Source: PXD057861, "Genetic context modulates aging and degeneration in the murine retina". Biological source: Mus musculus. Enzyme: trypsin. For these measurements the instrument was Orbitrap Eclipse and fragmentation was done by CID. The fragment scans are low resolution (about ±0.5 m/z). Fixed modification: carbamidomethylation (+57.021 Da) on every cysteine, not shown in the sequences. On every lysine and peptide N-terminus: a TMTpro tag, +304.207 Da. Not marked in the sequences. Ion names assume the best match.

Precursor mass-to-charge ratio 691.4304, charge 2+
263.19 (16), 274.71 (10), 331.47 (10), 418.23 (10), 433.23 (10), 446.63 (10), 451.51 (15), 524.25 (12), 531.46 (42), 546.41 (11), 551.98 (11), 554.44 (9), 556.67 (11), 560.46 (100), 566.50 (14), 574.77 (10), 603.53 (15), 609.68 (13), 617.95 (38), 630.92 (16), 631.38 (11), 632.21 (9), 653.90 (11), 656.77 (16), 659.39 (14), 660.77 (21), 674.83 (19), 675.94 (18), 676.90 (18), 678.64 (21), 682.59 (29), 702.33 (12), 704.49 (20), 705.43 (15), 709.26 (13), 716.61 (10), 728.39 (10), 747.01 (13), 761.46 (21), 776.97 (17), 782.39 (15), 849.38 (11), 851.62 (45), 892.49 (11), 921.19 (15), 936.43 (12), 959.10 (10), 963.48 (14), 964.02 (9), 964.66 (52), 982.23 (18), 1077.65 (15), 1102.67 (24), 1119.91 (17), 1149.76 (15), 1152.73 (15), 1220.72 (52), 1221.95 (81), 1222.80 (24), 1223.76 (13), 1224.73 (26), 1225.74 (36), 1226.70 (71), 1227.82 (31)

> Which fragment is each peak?
263.19 y2 +PF
603.53 y5 +LAR
704.49 y6 +T
851.62 y7 +F
964.66 y8 +L
531.46 b2 +LL
678.64 b3 +F
1119.91 b7
560.46 b7(2+)
682.59 p-H2O(2+)

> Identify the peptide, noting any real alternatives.
LLFTLARPF
Chance of being right: 0.99
Next best: none